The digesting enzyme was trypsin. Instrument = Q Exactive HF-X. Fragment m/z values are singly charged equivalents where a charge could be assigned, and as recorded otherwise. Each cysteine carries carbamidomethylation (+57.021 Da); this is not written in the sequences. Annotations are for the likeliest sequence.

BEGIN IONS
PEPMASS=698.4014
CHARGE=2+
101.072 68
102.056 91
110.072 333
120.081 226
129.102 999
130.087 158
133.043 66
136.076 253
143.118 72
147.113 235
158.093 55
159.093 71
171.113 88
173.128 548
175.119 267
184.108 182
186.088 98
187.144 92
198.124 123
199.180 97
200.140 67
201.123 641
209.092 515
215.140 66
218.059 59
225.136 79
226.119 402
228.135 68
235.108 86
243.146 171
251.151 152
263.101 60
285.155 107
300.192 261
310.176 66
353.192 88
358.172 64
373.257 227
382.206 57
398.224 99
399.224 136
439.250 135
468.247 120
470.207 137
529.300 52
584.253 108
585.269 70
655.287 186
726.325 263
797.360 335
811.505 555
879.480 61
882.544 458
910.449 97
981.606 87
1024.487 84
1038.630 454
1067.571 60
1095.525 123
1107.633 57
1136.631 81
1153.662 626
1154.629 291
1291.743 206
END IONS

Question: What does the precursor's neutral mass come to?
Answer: 1394.788 Da, calculated as (m/z − 1.00728) × 2.

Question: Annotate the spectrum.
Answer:
175.119	y(1) +R
373.257	y(3) +VV
811.505	y(7)
882.544	y(8) +A
981.606	y(9) +V
1038.630	y(10) +G
1153.662	y(11) +N(+0.98)
243.146	b(2) +NK
358.172	b(3) +N(+0.98)
398.224	b(8)²⁺
158.093	y(1)-NH3
1136.631	y(11)-NH3
225.136	b(2)-H2O
226.119	b(2)-NH3
228.135	int GVA

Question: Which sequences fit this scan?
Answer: NKN(+0.98)GVAPIIDVVR (firm, 99%)

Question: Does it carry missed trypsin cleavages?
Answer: Number missed: 1, directly after K2.